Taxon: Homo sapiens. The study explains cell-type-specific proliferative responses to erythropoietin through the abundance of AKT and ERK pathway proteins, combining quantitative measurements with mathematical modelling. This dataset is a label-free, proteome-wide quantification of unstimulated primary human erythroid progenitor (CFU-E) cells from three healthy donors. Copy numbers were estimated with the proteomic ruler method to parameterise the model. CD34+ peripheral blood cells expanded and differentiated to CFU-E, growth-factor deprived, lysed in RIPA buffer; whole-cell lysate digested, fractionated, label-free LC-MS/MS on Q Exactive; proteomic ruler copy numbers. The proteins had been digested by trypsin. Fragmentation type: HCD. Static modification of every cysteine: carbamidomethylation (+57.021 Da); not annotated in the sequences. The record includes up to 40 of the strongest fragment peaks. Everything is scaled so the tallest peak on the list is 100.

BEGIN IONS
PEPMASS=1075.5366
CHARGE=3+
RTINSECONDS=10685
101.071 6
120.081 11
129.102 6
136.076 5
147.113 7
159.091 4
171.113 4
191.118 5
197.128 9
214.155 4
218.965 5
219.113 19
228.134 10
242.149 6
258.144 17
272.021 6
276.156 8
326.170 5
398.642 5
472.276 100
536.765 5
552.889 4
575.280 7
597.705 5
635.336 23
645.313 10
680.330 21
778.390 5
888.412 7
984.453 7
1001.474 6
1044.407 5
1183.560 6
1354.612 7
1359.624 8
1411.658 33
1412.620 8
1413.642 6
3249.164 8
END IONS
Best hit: AFAGDIANQLATDAVQILGGNGFNTEYPVEK picked at isotope +1
Est. probability: 0.90
Next best: none close
Modifications: none | Molecular formula: C143H219N37O48 | Calculated mass: 3222.5833 Da | Share of listed intensity explained: 72% | Bonds covered: 10 of 30 | Order not shown by the fragments: A1-F2, A3-I6, A7-Q9, L10-L18, G20-N21, G22-E26, P28-V29
Assigned peaks: 147.113 y(1); 276.156 y(2); 472.276 y(4); 635.336 y(5); 1183.560 y(10); 1354.612 y(12); 1411.658 y(13); 219.113 b(2); 575.280 b(6); 888.412 b(9); 129.102 y(1)-H2O; 258.144 y(2)-H2O; 191.118 a(2); 171.113 int(AV); 197.128 int(PV); 214.155 int(QL-CO); 228.134 int(VQ); 242.149 int(QL); 326.170 int(PVE); 101.071 imm Q; 120.081 imm F; 136.076 imm Y